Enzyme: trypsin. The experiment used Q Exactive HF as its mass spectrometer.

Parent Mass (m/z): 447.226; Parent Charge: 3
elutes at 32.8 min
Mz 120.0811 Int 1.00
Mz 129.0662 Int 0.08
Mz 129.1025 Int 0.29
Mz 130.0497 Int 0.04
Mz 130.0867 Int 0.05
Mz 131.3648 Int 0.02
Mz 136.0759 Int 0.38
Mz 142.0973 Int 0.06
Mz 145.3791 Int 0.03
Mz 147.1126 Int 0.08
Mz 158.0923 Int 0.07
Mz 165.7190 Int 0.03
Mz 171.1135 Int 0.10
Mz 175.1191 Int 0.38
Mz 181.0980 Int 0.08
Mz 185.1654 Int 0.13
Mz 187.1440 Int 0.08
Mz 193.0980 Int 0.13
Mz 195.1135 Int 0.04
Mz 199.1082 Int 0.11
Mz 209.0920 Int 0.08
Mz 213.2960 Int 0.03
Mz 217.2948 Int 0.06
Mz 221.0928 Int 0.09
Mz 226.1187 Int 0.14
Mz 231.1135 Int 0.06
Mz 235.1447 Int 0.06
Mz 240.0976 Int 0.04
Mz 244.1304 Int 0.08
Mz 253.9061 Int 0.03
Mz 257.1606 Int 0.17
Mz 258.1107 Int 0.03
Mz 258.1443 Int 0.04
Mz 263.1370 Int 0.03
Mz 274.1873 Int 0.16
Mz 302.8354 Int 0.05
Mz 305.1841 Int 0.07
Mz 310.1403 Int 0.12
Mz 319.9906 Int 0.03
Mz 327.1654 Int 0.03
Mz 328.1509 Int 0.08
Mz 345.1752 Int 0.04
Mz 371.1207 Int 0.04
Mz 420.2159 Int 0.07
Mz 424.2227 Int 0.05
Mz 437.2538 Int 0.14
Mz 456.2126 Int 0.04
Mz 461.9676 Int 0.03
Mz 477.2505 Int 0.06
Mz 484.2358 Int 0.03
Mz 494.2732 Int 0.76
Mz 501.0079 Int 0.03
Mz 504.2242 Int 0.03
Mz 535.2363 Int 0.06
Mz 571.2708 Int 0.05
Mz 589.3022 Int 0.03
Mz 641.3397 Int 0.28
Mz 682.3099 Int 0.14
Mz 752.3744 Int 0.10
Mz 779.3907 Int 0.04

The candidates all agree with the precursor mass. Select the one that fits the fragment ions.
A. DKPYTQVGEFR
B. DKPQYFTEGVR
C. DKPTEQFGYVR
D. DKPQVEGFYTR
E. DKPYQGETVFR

DKPTEQFGYVR, choice C. Counting the matched b and y ions gives 3 for A, 3 for B, 7 for C, 2 for D and 2 for E.

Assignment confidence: high, 95%
Ion assignments: 120.08 (imm F), 494.27 (y4), 175.12 (y1), 136.08 (imm Y), 641.34 (y5), 257.16 (y2-NH3), 274.19 (y2), 437.25 (y3), 226.12 (b2-H2O), 682.31 (b6-NH3), 193.10 (internal GY-CO), 310.14 (internal PTE-H2O), 199.11 (internal PT), 171.11 (internal PT-CO), 752.37 (y6-NH3), 221.09 (internal GY), 181.10 (internal PT-H2O), 328.15 (internal PTE), 244.13 (b2), 158.09 (y1-NH3), 477.25 (y4-NH3), 235.14 (internal YV-CO), 424.22 (b4-H2O), 571.27 (b5), 240.10 (internal EQ-H2O), 456.21 (internal PTEQ), 258.11 (internal EQ), 263.14 (internal YV)